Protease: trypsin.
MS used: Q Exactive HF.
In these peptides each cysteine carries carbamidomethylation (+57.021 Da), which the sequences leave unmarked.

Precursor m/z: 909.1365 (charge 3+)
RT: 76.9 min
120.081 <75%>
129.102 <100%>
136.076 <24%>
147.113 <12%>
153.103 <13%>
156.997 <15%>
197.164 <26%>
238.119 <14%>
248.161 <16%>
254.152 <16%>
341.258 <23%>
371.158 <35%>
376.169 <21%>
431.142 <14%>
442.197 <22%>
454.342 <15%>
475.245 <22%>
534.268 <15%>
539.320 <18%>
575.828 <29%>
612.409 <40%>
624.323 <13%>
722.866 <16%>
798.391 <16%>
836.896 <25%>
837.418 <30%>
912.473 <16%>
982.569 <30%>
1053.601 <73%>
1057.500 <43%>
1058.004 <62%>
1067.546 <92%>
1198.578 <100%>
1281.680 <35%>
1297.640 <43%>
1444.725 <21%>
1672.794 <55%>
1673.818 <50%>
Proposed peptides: {"KVIISAPSADAPMFVMGVNEEKYTK": "99%"}
Modified residues: none; Molecular formula: C122H197N29O37S2; Precursor mass error: +0.4 ppm; Bonds covered: 13 of 24; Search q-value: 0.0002; Source protein: Glyceraldehyde-3-phosphate dehydrogenase (GAPDH, A0A4Y5WRP7); Protein positions: 68-92
Labelled peaks:
| m/z | ion |
|---|---|
| 120.081 | imm F |
| 129.102 | y1-H2O |
| 136.076 | imm Y |
| 147.113 | y1 |
| 248.161 | y2 |
| 341.258 | b3 |
| 371.158 | internal PSAD |
| 376.169 | internal PMF |
| 442.197 | internal PSADA |
| 454.342 | b4 |
| 534.268 | y9 2+ |
| 539.320 | y4 |
| 575.828 | b12 2+ |
| 612.409 | b6 |
| 722.866 | y12 2+ |
| 836.896 | y14 2+ |
| 982.569 | b10 |
| 1053.601 | b11 |
| 1057.500 | y19 2+ |
| 1058.004 | y19 2+ isotope |
| 1067.546 | y9 |
| 1198.578 | y10 |
| 1281.680 | b13 |
| 1297.640 | y11 |
| 1444.725 | y12 |
| 1672.794 | y14 |